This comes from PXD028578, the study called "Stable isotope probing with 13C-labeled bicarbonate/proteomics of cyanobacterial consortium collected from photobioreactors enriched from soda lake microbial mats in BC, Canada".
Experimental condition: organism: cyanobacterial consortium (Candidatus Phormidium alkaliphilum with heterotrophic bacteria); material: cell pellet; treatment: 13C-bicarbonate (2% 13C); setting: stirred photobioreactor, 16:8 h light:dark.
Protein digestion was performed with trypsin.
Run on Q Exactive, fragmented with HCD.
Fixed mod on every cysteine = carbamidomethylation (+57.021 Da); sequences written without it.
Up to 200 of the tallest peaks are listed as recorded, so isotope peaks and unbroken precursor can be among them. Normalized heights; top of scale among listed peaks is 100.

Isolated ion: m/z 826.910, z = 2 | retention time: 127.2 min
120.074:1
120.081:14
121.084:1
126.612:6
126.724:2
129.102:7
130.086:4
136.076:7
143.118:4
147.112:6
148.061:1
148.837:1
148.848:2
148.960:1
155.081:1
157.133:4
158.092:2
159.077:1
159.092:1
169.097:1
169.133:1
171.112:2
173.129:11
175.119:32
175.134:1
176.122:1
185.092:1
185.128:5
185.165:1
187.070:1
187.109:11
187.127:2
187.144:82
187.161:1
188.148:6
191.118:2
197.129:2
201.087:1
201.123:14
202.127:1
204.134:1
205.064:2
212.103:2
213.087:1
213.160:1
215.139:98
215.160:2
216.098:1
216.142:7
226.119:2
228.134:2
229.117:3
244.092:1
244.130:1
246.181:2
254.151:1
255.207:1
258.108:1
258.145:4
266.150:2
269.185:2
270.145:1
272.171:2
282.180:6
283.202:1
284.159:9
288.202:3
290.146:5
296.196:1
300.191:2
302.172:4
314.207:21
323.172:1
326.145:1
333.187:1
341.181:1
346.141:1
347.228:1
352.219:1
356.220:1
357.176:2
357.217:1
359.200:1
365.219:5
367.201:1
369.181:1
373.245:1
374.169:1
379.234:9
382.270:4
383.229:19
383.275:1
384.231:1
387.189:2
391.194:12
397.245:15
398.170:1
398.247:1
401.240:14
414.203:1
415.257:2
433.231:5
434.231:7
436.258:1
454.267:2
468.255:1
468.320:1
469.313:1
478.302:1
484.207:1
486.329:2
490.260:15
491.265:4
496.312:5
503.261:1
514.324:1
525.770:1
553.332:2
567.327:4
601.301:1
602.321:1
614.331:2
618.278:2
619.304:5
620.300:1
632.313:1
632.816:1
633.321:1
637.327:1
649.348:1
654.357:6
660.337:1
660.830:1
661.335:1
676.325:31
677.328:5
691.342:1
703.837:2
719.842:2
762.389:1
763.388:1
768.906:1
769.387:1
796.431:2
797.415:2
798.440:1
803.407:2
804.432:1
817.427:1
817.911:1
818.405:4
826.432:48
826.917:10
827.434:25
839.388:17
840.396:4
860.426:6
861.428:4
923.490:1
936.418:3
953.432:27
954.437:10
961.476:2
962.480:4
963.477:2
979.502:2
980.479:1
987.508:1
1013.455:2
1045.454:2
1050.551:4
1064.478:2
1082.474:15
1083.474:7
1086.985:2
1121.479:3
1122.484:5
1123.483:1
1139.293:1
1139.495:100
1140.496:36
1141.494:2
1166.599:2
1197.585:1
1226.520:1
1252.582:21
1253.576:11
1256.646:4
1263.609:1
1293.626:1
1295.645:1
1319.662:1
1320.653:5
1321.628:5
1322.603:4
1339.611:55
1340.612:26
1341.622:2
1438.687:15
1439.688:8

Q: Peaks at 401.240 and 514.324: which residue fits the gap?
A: That is a gap of 113.084, so it matches leucine or isoleucine (L/I) (residue mass 113.084).

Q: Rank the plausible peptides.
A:
- TLVSLGENYGEVTDR (almost certain, 99%)

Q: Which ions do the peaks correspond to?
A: y10 (1139.495) | b2 (215.139) | a2 (187.144) | y12 (1339.611) | y10 iso1 (1140.496) | y1 (175.119) | y6 (676.325) | y8 (953.432) | y12 iso1 (1340.612) | y11 (1252.582) | b3 (314.207) | b4-H2O (383.229) | y7 (839.388) | y13 (1438.687) | y9 (1082.474) | y4 (490.260) | b4 (401.240) | int. SL (201.123) | y3 (391.194) | y11 iso1 (1253.576) | int. SL-CO (173.129) | int. VS (187.109) | y8 iso1 (954.437) | y13 iso1 (1439.688) | y9 iso1 (1083.474) | immonium Y (136.076) | b2 iso1 (216.142) | int. LVS-H2O (282.180) | a2 iso1 (188.148) | y5 (619.304) | b5-H2O (496.312) | y2 (290.146) | y6 iso1 (677.328) | y7 iso1 (840.396) | int. LG-CO (143.118) | y4 iso1 (491.265) | int. SLG (258.145) | y10-H2O (1121.479) | int. EV (229.117) | int. SLGE (387.189) | b2-H2O (197.129) | int. LVS (300.191) | y10 iso2 (1141.494) | a5 (486.329) | b6-H2O (553.332) | y13^2 (719.842) | y11-NH3^2 (618.278) | y12 iso2 (1341.622) | int. LG (171.112) | y1-NH3 (158.092) | precursor-H2O^2 (817.911) | int. LV (213.160) | y1 iso1 (176.122) | b3-H2O (296.196) | int. SL iso1 (202.127) | b5 (514.324) | int. VS-H2O (169.097) | int. GE-CO (159.077) | int. EN-CO (216.098) | int. GE (187.070) | int. LV-CO (185.165) | b4-H2O iso1 (384.231) | int. EN (244.092) | a4 (373.245) | y3-NH3 (374.169)

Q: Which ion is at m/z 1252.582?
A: m/z: 1252.582 | Ion: y11 | Description: the last 11 residues (LGENYGEVTDR), charge 1+